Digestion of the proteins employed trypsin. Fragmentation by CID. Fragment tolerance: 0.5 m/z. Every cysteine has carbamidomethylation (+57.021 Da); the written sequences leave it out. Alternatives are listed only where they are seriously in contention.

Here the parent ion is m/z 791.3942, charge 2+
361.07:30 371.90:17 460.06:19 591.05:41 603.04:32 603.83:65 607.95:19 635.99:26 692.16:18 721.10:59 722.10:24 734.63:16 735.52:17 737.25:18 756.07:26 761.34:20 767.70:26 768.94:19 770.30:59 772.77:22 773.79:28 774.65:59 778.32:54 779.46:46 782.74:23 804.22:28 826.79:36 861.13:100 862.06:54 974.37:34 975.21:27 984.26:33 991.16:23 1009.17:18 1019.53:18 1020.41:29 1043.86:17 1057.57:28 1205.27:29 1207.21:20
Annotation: y(3)+ +DAR 361.07; y(4)+ +V 460.06; y(5)+ +M 591.05; y(7)+ +NV 804.22; y(8)+ +G 861.13; y(9)+ +I 974.37; y(13)++ 734.63; b(5)+ 607.95; b(6)+ +I 721.10; b(7)+ +G 778.32; b(9)+ +NV 991.16; b(6)+ isotope 722.10; y(8)+ isotope 862.06; y(9)+ isotope 975.21
Ranking:
1) IYAEMIGNVMVDAR, probability 99%
Modified residues: none; Chemical formula: C68H112N18O21S2; Precursor error: +3.0 ppm; Explained intensity: 41%; Bonds covered: 7 of 13; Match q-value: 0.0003